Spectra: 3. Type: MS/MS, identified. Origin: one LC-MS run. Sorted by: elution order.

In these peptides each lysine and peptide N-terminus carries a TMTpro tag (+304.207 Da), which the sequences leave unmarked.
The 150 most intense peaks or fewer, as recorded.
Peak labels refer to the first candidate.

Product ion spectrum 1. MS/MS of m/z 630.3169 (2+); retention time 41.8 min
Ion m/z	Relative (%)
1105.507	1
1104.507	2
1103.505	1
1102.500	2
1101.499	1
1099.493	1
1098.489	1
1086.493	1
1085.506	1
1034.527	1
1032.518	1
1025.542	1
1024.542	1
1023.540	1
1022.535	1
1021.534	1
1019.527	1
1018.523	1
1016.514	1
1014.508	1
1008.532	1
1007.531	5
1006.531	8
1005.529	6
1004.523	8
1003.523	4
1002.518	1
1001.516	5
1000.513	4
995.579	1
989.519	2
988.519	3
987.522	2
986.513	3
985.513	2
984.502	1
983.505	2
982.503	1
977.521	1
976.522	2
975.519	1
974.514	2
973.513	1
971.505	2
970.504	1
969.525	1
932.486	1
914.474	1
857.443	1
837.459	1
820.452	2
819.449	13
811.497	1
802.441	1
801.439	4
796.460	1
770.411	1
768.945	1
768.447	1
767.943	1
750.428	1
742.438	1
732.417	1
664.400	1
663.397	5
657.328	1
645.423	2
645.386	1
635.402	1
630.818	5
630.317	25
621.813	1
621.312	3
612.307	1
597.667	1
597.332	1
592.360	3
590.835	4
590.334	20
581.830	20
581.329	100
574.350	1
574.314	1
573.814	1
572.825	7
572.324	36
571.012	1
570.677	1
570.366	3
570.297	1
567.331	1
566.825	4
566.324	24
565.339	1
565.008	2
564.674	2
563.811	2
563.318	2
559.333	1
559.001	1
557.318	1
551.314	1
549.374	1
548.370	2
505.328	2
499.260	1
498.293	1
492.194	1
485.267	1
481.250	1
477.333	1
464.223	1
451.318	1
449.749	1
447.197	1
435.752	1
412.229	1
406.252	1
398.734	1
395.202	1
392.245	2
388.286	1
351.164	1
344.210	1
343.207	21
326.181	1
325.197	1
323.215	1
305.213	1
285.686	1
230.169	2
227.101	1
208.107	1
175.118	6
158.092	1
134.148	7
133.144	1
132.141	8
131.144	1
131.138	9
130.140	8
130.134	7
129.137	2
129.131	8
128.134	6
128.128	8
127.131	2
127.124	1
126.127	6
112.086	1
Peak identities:
m/z 175.118: y1
m/z 343.207: y3
m/z 392.245: b1
m/z 505.328: b2
m/z 592.360: b3
m/z 663.397: b4
m/z 750.428: b5
m/z 1085.506: b8
m/z 158.092: y1-NH3
m/z 325.197: y3-H2O
m/z 326.181: y3-NH3
m/z 412.229: y4-H3PO4
m/z 492.194: y4-H2O
m/z 499.260: y5-H3PO4
m/z 570.297: y6-H3PO4
m/z 657.328: y7-H3PO4
m/z 770.411: y8-H3PO4
m/z 574.350: b3-H2O
m/z 645.386: b4-H2O
m/z 732.417: b5-H2O
m/z 819.449: b6-H3PO4
m/z 477.333: a2
m/z 635.402: a4
m/z 581.329: precursor-H3PO4++
m/z 621.312: precursor-H2O++
m/z 630.317: precursor++
m/z 112.086: imm R-NH3
m/z 305.213: intact tag
m/z 126.127: reporter ion
m/z 127.124: reporter ion
m/z 127.131: reporter ion
m/z 128.128: reporter ion
m/z 128.134: reporter ion
m/z 129.131: reporter ion
m/z 129.137: reporter ion
m/z 130.134: reporter ion
m/z 130.140: reporter ion
m/z 131.138: reporter ion
m/z 131.144: reporter ion
m/z 132.141: reporter ion
m/z 133.144: reporter ion
m/z 134.148: reporter ion
m/z 344.210: y3 isotope
m/z 581.830: precursor-H3PO4++ isotope
m/z 621.813: precursor-H2O++ isotope
m/z 630.818: precursor++ isotope
m/z 664.400: b4 isotope
m/z 820.452: b6-H3PO4 isotope
Potential peptides:
1) SLSASS[+79.9663]PAR 0.99

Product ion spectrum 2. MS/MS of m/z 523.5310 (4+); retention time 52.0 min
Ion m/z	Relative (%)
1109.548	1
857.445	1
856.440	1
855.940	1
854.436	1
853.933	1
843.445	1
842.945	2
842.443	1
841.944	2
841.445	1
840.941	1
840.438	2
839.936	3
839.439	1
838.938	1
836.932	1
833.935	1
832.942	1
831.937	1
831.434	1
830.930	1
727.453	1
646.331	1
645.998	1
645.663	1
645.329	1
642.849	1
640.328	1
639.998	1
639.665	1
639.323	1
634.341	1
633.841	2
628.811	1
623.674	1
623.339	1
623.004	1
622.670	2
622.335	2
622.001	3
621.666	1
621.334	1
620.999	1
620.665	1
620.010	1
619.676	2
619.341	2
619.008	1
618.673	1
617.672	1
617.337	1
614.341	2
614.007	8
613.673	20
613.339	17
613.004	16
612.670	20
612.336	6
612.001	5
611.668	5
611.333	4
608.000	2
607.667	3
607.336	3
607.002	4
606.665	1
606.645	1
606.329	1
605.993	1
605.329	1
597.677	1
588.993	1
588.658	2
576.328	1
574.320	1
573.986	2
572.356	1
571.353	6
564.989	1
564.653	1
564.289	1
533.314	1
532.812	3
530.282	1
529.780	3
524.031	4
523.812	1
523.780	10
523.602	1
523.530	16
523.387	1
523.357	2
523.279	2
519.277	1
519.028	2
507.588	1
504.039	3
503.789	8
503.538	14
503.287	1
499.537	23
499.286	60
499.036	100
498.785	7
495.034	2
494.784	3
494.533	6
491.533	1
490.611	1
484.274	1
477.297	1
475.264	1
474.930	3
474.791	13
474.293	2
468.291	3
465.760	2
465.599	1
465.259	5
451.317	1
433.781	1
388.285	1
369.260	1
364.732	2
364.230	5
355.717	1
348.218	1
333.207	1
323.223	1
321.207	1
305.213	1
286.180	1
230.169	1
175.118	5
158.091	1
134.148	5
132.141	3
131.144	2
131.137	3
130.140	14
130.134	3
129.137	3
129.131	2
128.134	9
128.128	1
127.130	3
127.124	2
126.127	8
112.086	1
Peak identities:
m/z 175.118: y1
m/z 571.353: y5
m/z 286.180: y5++
m/z 727.453: y6
m/z 364.230: y6++
m/z 465.259: y8++
m/z 529.780: y9++
m/z 369.260: b1++
m/z 433.781: b2++
m/z 507.588: b7+++
m/z 606.645: b10+++
m/z 639.665: b11+++
m/z 158.091: y1-NH3
m/z 355.717: y6-NH3++
m/z 564.289: y10-H3PO4++
m/z 628.811: y11-H3PO4++
m/z 468.291: b3-H3PO4++
m/z 532.812: b4-H3PO4++
m/z 576.328: b5-H3PO4++
m/z 633.841: b6-H3PO4++
m/z 499.036: precursor-H3PO4++++
m/z 519.028: precursor-H2O++++
m/z 519.277: precursor-NH3++++
m/z 523.530: precursor++++
m/z 112.086: imm R-NH3
m/z 305.213: intact tag
m/z 126.127: reporter ion
m/z 127.124: reporter ion
m/z 127.130: reporter ion
m/z 128.128: reporter ion
m/z 128.134: reporter ion
m/z 129.131: reporter ion
m/z 129.137: reporter ion
m/z 130.134: reporter ion
m/z 130.140: reporter ion
m/z 131.137: reporter ion
m/z 131.144: reporter ion
m/z 132.141: reporter ion
m/z 134.148: reporter ion
m/z 364.732: y6++ isotope
m/z 465.760: y8++ isotope
m/z 499.286: precursor-H3PO4++++ isotope
m/z 499.537: precursor-H3PO4++++ 2nd isotope
m/z 523.780: precursor++++ isotope
m/z 524.031: precursor++++ 2nd isotope
m/z 530.282: y9++ isotope
m/z 533.314: b4-H3PO4++ isotope
m/z 572.356: y5 isotope
m/z 634.341: b6-H3PO4++ isotope
m/z 639.998: b11+++ isotope
m/z 640.328: b11+++ 2nd isotope
Potential peptides:
1) KES[+79.9663]ESDRPSLVR 0.85

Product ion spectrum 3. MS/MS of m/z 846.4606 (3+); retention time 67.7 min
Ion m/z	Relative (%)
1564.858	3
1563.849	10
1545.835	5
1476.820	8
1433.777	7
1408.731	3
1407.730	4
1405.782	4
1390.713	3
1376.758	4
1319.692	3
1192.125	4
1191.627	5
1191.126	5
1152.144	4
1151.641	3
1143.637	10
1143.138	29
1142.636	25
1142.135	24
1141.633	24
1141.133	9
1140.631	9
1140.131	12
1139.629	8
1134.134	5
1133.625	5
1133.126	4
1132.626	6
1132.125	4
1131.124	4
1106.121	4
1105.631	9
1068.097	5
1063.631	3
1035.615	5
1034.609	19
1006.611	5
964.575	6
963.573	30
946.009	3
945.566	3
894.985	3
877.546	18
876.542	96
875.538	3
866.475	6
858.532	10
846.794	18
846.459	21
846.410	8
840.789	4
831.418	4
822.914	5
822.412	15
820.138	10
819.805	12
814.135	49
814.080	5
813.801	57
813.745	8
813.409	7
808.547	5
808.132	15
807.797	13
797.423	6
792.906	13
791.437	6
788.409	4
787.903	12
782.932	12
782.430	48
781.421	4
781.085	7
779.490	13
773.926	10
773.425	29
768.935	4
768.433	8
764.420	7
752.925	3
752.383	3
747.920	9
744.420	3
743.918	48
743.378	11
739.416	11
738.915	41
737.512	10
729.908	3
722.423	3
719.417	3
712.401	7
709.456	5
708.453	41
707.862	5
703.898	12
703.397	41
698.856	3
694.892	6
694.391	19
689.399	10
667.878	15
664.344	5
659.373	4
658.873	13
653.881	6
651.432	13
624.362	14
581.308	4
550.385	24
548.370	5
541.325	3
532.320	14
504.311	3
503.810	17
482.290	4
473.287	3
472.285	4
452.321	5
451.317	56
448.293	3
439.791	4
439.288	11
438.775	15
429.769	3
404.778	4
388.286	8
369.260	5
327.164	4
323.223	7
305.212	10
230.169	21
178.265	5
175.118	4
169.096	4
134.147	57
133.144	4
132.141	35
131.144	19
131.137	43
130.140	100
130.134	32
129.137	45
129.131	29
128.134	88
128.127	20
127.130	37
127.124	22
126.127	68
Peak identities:
m/z 451.317: y1
m/z 550.385: y2
m/z 651.432: y3
m/z 708.453: y4
m/z 779.490: y5
m/z 876.542: y6
m/z 438.775: y6++
m/z 963.573: y7
m/z 482.290: y7++
m/z 1034.609: y8
m/z 1376.758: y12
m/z 1433.777: y13
m/z 737.512: b1
m/z 369.260: b1++
m/z 808.547: b2
m/z 404.778: b2++
m/z 581.308: b5++
m/z 752.383: b9++
m/z 787.903: b10++
m/z 831.418: b11++
m/z 858.532: y6-H2O
m/z 429.769: y6-H2O++
m/z 945.566: y7-H2O
m/z 439.288: b3-H3PO4++
m/z 1006.611: b4-H3PO4
m/z 503.810: b4-H3PO4++
m/z 1063.631: b5-H3PO4
m/z 532.320: b5-H3PO4++
m/z 624.362: b7-H3PO4++
m/z 664.344: b7-H2O++
m/z 667.878: b8-H3PO4++
m/z 707.862: b8-H2O++
m/z 1405.782: b9-H3PO4
m/z 703.397: b9-H3PO4++
m/z 743.378: b9-H2O++
m/z 1476.820: b10-H3PO4
m/z 738.915: b10-H3PO4++
m/z 1563.849: b11-H3PO4
m/z 782.430: b11-H3PO4++
m/z 822.412: b11-H2O++
m/z 866.475: b13-H3PO4++
m/z 894.985: b14-H3PO4++
m/z 813.801: precursor-H3PO4+++
m/z 840.789: precursor-NH3+++
m/z 846.459: precursor+++
m/z 169.096: internal-PA
m/z 327.164: internal-AASP
m/z 305.212: intact tag
m/z 126.127: reporter ion
m/z 127.124: reporter ion
m/z 127.130: reporter ion
m/z 128.127: reporter ion
m/z 128.134: reporter ion
m/z 129.131: reporter ion
m/z 129.137: reporter ion
m/z 130.134: reporter ion
m/z 130.140: reporter ion
m/z 131.137: reporter ion
m/z 131.144: reporter ion
m/z 132.141: reporter ion
m/z 133.144: reporter ion
m/z 134.147: reporter ion
m/z 439.791: b3-H3PO4++ isotope
m/z 452.321: y1 isotope
m/z 504.311: b4-H3PO4++ isotope
m/z 703.898: b9-H3PO4++ isotope
m/z 709.456: y4 isotope
m/z 739.416: b10-H3PO4++ isotope
m/z 782.932: b11-H3PO4++ isotope
m/z 788.409: b10++ isotope
m/z 814.135: precursor-H3PO4+++ isotope
m/z 822.914: b11-H2O++ isotope
m/z 846.794: precursor+++ isotope
m/z 877.546: y6 isotope
m/z 964.575: y7 isotope
m/z 1035.615: y8 isotope
m/z 1564.858: b11-H3PO4 isotope
Potential peptides:
1) KAS[+79.9663]EGPSSAASPAGTVK 0.99

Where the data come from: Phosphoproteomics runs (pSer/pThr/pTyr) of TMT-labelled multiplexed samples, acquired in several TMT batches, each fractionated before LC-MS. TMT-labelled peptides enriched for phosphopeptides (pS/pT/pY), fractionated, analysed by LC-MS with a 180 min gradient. Sample details: fraction: 5. Proteolysis was carried out with trypsin. The fragmentation method was HCD.